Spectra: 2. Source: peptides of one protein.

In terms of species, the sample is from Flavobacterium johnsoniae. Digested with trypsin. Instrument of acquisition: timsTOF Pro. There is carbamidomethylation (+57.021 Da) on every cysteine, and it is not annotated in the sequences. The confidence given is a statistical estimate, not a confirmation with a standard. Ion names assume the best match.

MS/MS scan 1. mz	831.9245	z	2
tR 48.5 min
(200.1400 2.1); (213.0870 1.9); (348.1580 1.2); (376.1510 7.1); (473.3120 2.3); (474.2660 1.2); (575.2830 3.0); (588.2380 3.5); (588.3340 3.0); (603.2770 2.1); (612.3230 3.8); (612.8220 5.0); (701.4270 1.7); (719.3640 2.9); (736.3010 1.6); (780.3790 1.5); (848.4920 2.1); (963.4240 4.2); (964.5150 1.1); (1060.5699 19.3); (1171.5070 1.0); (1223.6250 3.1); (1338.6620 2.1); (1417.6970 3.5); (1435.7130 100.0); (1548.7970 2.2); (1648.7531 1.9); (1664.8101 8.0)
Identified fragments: 473.3120 y4, 588.3340 y5 +D, 701.4270 y6 +L, 848.4920 y7 +F, 1060.5699 y9 +PD, 1223.6250 y10 +Y, 612.3230 y10++, 1338.6620 y11 +D, 1435.7130 y12 +P, 1548.7970 y13 +I, 603.2770 b5, 1417.6970 y12-H2O, 200.1400 a2, 575.2830 a5, 213.0870 PD internal, 376.1510 PDY internal, 612.8220 y10++ isotope
Candidate peptides:
#1 NIPDYPDFLDVQVK [confident, 99%]

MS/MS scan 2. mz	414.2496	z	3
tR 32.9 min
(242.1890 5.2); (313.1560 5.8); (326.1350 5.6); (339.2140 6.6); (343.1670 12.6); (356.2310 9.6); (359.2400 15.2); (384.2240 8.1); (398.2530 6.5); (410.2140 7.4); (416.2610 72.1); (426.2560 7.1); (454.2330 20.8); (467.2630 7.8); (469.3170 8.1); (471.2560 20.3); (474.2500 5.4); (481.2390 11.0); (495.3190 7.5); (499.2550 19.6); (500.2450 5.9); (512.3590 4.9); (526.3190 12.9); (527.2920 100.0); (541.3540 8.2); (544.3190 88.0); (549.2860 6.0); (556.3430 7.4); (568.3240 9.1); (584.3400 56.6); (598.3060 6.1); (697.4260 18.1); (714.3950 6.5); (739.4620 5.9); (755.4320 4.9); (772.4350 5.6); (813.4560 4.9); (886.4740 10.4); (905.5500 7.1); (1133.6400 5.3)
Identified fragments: 359.2400 y3 +ALR, 416.2610 y4 +G, 544.3190 y5 +Q, 772.4350 y7 +DL, 886.4740 y8 +N, 242.1890 b2 +IK, 469.3170 b4 +LN, 584.3400 b5 +D, 697.4260 b6 +L, 398.2530 y4-H2O, 527.2920 y5-NH3, 556.3430 a5, 356.2310 KLN internal, 471.2560 KLND internal
Candidate peptides:
#1 IKLNDLQGALR [confident, 99%]

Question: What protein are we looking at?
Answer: DNA-directed RNA polymerase subunit beta (rpoB, A5FIJ3).

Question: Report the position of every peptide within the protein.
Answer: NIPDYPDFLDVQVK (16-29), IKLNDLQGALR (1003-1013).

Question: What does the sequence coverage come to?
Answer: Residues covered: 25; residues in the protein: 1270; coverage: 2%.